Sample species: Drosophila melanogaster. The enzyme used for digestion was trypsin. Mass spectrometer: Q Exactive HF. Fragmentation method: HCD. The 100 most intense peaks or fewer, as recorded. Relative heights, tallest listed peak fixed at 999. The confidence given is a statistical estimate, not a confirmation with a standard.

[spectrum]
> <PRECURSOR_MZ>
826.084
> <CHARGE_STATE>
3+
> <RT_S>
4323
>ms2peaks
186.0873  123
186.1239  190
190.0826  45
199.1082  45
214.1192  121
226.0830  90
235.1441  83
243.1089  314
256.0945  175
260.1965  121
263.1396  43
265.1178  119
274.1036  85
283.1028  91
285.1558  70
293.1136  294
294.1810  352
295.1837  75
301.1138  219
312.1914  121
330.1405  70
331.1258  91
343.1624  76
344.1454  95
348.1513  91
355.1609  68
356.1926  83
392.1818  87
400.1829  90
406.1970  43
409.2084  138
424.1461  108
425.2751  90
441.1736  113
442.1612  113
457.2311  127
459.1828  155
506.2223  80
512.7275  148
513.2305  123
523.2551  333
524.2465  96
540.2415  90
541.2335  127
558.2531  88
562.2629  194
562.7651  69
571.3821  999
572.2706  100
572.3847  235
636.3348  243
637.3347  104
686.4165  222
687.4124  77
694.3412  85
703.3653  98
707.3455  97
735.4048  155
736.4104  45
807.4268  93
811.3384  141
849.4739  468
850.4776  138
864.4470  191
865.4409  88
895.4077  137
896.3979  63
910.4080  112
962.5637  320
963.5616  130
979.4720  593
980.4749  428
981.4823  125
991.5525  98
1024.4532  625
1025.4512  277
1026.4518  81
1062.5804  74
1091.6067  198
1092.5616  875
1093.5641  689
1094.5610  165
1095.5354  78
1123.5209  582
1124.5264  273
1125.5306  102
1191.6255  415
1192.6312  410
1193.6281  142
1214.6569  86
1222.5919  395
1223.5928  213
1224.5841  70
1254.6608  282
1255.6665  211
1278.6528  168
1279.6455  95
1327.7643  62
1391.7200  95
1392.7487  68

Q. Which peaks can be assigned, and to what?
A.
260.1965	y2 +LK
571.3821	y5 +PTI
686.4165	y6 +D
849.4739	y7 +Y
962.5637	y8 +L
1091.6067	y9 +E
1254.6608	y10 +Y
214.1192	b2 +NV
707.3455	b6
895.4077	b8 +GM
1024.4532	b9 +E
512.7275	b9^2
1123.5209	b10 +V
562.2629	b10^2
1222.5919	b11 +V
186.1239	a2
312.1914	internal-PTI
392.1818	internal-VYE
406.1970	internal-YEL
425.2751	internal-PTIL
513.2305	b9^2 13C
562.7651	b10^2 13C
572.3847	y5 13C
850.4776	y7 13C
963.5616	y8 13C
1025.4512	b9 13C
1026.4518	b9 13C2
1124.5264	b10 13C
1125.5306	b10 13C2
1223.5928	b11 13C
1255.6665	y10 13C

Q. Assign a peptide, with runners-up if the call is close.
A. {"NVIDHQGMEVVYELYDPTILK": 0.99}
Probable second peptide in the scan: GTDGQVIDEVINDFK/2 at m/z 825.40, with b3 274.1036, y2 294.1810, b4 331.1258, y3 409.2084, b5 459.1828, y4 523.2551, b6 558.2531, y5 636.3348, y6 735.4048, y7 864.4470, y8 979.4720, y9 1092.5616, y10 1191.6255